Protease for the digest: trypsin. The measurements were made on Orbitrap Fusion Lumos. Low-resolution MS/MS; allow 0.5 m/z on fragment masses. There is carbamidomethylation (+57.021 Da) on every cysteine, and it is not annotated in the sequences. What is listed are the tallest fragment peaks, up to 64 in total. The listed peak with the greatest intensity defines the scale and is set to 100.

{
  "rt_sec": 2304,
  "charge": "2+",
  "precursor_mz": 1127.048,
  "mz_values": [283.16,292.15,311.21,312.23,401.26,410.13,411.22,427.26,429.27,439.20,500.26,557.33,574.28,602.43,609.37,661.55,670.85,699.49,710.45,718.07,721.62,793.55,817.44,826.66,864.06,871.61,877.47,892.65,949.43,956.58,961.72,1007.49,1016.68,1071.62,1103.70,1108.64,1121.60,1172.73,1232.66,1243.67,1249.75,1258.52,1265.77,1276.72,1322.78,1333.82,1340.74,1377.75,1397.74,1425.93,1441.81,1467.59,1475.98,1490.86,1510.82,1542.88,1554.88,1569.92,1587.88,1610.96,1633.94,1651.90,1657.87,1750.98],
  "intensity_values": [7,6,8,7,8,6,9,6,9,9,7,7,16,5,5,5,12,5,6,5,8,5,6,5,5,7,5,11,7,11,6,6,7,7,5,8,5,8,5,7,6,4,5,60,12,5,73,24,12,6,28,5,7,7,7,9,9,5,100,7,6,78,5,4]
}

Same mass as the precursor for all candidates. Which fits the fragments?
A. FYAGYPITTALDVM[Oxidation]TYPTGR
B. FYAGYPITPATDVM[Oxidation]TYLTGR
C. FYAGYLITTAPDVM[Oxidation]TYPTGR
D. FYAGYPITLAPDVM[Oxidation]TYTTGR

B
Number of matched b and y ions: 11 for A, 17 for B, 6 for C and 11 for D.

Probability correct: 99%
Explained peaks: y5 at 609.37 | y6 +T at 710.45 | y8 +VM[Oxidation] at 956.58 | y9 +D at 1071.62 | y10 +T at 1172.73 | y11 +A at 1243.67 | y12 +P at 1340.74 | y12^2+ at 670.85 | y13 +T at 1441.81 | y13^2+ at 721.62 | y14 +I at 1554.88 | y15 +P at 1651.90 | y15^2+ at 826.66 | b2 +FY at 311.21 | b4 +AG at 439.20 | b5 +Y at 602.43 | b6 +P at 699.49 | y4-NH3 at 429.27 | y12-H2O at 1322.78 | y15-H2O at 1633.94 | a2 at 283.16 | a4 at 411.22 | a5 at 574.28